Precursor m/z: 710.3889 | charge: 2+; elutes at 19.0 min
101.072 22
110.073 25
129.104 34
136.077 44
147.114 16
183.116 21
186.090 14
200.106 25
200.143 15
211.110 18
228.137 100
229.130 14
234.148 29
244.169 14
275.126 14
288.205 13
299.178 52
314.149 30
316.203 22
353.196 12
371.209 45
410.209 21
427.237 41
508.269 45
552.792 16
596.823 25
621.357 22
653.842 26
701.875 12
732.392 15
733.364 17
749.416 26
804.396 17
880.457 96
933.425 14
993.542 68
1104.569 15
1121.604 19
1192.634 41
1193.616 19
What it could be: {"INAQIMQLHHSK": "99%"}
PTMs: none | Calculated mass: 1418.7453 Da | Error: +12.7 ppm | Explained intensity: 83% | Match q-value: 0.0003 | Protein match: Superoxide dismutase [Mn], mitochondrial (SOD2, P04179) | Protein positions: 42-53 | Stretches of unproven order: none
Ion assignments: 147.114 (y1), 234.148 (y2), 371.209 (y3), 508.269 (y4), 621.357 (y5), 749.416 (y6), 880.457 (y7), 993.542 (y8), 1121.604 (y9), 1192.634 (y10), 596.823 (y10++), 653.842 (y11++), 228.137 (b2), 299.178 (b3), 427.237 (b4), 129.104 (y1-H2O), 353.196 (y3-H2O), 732.392 (y6-NH3), 1104.569 (y9-NH3), 552.792 (y9-NH3++), 211.110 (b2-NH3), 410.209 (b4-NH3), 200.143 (a2), 701.875 (precursor-NH3++), 186.090 (internal NA), 200.106 (internal AQ), 275.126 (internal HH), 314.149 (internal NAQ), 101.072 (imm Q), 110.073 (imm H)

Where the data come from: The sample was prepared from Homo sapiens. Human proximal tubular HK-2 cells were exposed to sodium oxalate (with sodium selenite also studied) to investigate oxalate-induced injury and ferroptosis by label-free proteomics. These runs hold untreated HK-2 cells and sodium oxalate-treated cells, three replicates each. Sample conditions: strain: HK-2; material: cells; treatment: sodium oxalate. Proteolytic enzyme: trypsin. Which instrument and fragmentation? Q Exactive and HCD.